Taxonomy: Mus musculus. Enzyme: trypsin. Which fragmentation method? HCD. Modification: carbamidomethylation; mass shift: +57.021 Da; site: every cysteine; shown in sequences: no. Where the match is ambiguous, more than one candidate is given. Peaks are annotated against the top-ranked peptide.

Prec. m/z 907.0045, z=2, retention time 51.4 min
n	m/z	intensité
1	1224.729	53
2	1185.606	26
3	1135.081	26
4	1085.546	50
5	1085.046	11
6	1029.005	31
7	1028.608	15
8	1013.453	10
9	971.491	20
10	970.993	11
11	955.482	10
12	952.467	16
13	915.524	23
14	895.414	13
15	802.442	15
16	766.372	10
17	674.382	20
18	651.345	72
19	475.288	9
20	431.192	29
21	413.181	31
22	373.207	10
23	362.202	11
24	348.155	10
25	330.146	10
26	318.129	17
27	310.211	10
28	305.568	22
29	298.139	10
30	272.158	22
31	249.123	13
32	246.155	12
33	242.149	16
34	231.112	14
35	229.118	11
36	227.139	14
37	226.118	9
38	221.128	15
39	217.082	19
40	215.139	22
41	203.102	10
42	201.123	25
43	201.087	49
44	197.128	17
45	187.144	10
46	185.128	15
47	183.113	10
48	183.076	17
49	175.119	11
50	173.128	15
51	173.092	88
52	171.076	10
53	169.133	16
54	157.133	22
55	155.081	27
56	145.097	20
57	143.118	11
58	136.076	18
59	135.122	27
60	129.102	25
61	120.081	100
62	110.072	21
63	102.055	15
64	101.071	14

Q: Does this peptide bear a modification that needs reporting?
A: None.

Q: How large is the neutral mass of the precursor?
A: With 1.00728 as the proton mass, (m/z − 1.00728) × 2 = 1811.994 Da.

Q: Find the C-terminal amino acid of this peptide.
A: Lysine, symbol K.

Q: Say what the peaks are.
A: immonium Q at 101.071; y1-H2O at 129.102; a2 at 145.097; b2-H2O at 155.081; b2 at 173.092; b3 at 272.158; int(PVL) at 310.211; int(TDT) at 318.129; y3 at 362.202; b4 at 373.207; y4 at 475.288; y6 at 674.382; y7 at 802.442; y8 at 915.524; y9 at 1028.608; y11 at 1224.729

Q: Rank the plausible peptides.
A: TAVTDTPVLLQAQLNTK, 0.99

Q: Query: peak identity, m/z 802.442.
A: m/z 802.442 is assigned as y7, that is, the last 7 residues (QAQLNTK), charge 1+.

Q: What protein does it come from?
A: Nebulin (Neb, A0A571BF58), residues 745 to 761.